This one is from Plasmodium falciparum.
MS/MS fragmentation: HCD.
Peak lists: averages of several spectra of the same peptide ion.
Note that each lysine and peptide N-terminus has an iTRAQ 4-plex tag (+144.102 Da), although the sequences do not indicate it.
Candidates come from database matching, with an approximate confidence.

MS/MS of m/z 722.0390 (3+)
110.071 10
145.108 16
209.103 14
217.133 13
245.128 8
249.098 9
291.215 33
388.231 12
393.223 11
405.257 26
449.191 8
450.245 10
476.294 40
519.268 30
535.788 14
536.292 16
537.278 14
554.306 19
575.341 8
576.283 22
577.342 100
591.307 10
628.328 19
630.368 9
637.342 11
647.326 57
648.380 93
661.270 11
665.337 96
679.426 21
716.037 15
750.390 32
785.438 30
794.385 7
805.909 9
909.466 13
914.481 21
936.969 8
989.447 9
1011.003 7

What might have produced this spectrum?
FTGSQPFGQGVEHATANK
Reliability: secure

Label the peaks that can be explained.
immonium H at 110.07, tag ion at 145.11, internal-HA at 209.10, internal-PF-CO at 217.13, internal-PF at 245.13, y1+ at 291.22, y2-NH3+ at 388.23, b2+ at 393.22, y2+ at 405.26, b3+ at 450.25, y3+ at 476.29, b4-H2O+ at 519.27, y9++ at 535.79, y9++ isotope at 536.29, b4+ at 537.28, y4+ at 577.34, y10-NH3++ at 591.31, y11++ at 628.33, y5-H2O+ at 630.37, a5+ at 637.34, b5-H2O+ at 647.33, y5+ at 648.38, b5+ at 665.34, precursor-H2O+++ at 716.04, y13++ at 750.39, y6+ at 785.44, b14++ at 794.39, y14-NH3++ at 805.91, b7+ at 909.47, y7+ at 914.48, y17++ at 936.97

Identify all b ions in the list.
b2, b3, b4, b5, b7 and b14.

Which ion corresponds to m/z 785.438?
m/z 785.438 is assigned as y6+, that is, the last 6 residues (HATANK), charge 1+.